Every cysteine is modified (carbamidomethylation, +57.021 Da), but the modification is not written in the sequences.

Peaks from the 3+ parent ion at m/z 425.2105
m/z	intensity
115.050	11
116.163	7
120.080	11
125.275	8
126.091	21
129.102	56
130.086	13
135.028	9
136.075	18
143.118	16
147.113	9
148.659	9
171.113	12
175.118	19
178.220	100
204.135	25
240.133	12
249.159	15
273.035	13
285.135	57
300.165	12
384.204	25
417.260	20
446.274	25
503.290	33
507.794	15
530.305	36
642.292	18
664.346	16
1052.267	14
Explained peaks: 120.080 [imm F], 129.102 [y1-18], 130.086 [y1-17], 147.113 [y1], 204.135 [y2], 285.135 [b2], 384.204 [b3], 446.274 [y3], 503.290 [y4], 642.292 [b5]
Possible identities:
1. FHVEEEGK[+114.0429]GK (secure, 99%)
Mods: a diglycine remnant of ubiquitin on K8; Chemical formula: C55H84N16O19; Calculated monoisotopic mass: 1272.6099 Da; Precursor error: -0.2 ppm; Explained intensity: 42%; From protein: Phosphoglycerate kinase 1 (PGK1, P00558); Stretches of unproven order: F1-H2

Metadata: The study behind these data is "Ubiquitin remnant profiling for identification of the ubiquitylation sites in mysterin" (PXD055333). Species sampled: Homo sapiens. The sample: strain: HEK293T; material: cells; genotype: mysterin wild type overexpression; extract: K-ε-GG ubiquitin remnant peptide enrichment. Digestion: trypsin. Instrument: Orbitrap Fusion Lumos (fragmentation by HCD).